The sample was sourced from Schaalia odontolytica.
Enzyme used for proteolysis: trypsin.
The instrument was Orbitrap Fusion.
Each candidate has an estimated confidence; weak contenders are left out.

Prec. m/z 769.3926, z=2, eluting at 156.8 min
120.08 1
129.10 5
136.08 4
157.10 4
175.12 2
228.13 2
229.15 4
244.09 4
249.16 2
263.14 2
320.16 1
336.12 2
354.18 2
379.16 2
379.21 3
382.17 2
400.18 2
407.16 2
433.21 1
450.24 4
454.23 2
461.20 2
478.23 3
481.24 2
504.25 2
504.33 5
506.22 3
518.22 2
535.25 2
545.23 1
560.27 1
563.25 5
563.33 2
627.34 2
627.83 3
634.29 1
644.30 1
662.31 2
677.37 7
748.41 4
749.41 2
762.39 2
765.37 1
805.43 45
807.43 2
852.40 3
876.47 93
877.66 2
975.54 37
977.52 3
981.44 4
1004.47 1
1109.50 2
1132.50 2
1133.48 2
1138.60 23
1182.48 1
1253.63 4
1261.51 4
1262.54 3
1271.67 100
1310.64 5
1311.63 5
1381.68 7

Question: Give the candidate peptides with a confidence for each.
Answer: GVAGDYVAGANLAGFR, secure, 99%

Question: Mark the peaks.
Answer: y1 = 175.12, y3 = 379.21, y4 = 450.24, y5 = 563.33, y6 = 677.37, y7 = 748.41, y8 = 805.43, y9 = 876.47, y10 = 975.54, y11 = 1138.60, y12 = 1253.63, y13 = 1310.64, y14 = 1381.68, b2 = 157.10, b3 = 228.13, b5 = 400.18, b6 = 563.25, b7 = 662.31, y4-NH3 = 433.21, b5-H2O = 382.17, b6-H2O = 545.23, b7-H2O = 644.30, a2 = 129.10, a6 = 535.25, int AGD = 244.09, int YV = 263.14, int GDY = 336.12, int AGDY = 407.16, immonium F = 120.08, immonium Y = 136.08